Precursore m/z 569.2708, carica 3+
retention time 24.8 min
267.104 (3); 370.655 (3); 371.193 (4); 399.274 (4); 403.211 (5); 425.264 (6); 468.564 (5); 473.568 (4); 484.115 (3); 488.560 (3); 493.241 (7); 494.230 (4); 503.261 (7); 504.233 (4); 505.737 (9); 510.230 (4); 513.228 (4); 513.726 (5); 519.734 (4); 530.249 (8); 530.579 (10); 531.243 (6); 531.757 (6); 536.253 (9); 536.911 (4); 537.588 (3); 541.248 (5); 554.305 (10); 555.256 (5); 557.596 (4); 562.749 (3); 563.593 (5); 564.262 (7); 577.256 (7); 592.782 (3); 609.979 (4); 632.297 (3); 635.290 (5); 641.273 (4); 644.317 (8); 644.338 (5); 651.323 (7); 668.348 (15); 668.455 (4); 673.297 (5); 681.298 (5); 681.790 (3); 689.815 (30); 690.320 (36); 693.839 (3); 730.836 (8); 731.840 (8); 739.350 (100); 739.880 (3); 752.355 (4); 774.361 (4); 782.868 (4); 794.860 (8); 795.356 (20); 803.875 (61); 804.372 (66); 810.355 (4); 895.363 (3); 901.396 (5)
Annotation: 739.350: y(11)++; 804.372: y(12)++ M+1; 803.875: y(12)++; 690.320: y(10)++ M+1; 689.815: y(10)++; 795.356: y(12)-NH3++; 668.348: y(5); 554.305: y(4); 536.253: y(12)+++; 794.860: y(12)-H2O++; 730.836: y(11)-NH3++; 644.317: b(5); 651.323: y(5)-NH3; 531.757: y(8)++; 425.264: y(3); 403.211: y(6)++; 563.593: prec-NH3+++; 901.396: b(7); 681.298: y(10)-NH3++; 641.273: b(10)++; 519.734: b(8)++; 371.193: b(6)++
Best hit: VEVC(cam)RPC(cam)HNEIHR
Conf.: very strong, 99%
Formula: C69H112N26O21S2; Calculated mass: 1704.7937 Da; Precursor mass error: -1.8 ppm; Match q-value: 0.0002; Termini: one end was not made by the enzyme

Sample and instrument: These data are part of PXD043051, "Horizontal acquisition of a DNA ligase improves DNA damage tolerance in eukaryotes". The sample material stems from Adineta vaga. The peptides result from digestion with trypsin. Recorded on timsTOF Pro.